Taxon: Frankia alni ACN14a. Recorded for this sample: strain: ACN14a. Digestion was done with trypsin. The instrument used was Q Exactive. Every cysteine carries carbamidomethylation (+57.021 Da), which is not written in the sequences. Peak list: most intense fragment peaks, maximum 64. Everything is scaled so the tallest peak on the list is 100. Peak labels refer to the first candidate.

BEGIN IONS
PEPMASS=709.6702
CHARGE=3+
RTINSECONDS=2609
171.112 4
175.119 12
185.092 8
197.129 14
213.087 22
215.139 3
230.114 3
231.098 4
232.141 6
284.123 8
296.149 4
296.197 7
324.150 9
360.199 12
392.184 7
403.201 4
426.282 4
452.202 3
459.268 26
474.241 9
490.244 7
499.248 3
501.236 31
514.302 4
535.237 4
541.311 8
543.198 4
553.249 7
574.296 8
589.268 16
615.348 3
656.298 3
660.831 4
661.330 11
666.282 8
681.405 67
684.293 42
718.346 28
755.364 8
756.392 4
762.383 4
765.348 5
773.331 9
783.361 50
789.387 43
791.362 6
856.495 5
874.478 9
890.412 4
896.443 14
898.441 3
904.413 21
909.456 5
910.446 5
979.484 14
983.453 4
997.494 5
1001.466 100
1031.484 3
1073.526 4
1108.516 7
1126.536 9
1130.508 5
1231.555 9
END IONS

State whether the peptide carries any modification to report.
No modifications to list.

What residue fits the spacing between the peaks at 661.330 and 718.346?
Delta = 57.016; match: glycine (G) (residue mass 57.021).

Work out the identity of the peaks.
y1 (175.119), y2 (232.141), y4 (360.199), y5 (459.268), y6 (574.296), y7 (661.330), y8 (718.346), y9 (789.387), y10 (904.413), y11 (1001.466), y11 2+ (501.236), y12 (1130.508), y13 (1231.555), b4 (452.202), b5 (553.249), b6 (684.293), b7 (783.361), b7 2+ (392.184), b8 (896.443), b9 (997.494), b9 2+ (499.248), b10 (1126.536), y11-H2O (983.453), b5-H2O (535.237), b6-H2O (666.282), b7-H2O (765.348), b9-H2O (979.484), b9-H2O 2+ (490.244), b10-H2O (1108.516), a2 (296.149), a6 (656.298), a7 (755.364), PD-CO internal (185.092), LT-H2O internal (197.129), PD internal (213.087), LT internal (215.139), GAT internal (230.114), TE internal (231.098), PDA internal (284.123), ATMV internal (403.201)

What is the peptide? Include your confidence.
HWGATMVLTEPDAGSDVGAGR [firm, 99%]

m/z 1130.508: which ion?
Assignment for m/z 1130.508: y12, i.e. the last 12 residues (EPDAGSDVGAGR), charge 1+.

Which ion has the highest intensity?
Peak at m/z 1001.466, assigned y11: the last 11 residues (PDAGSDVGAGR), charge 1+.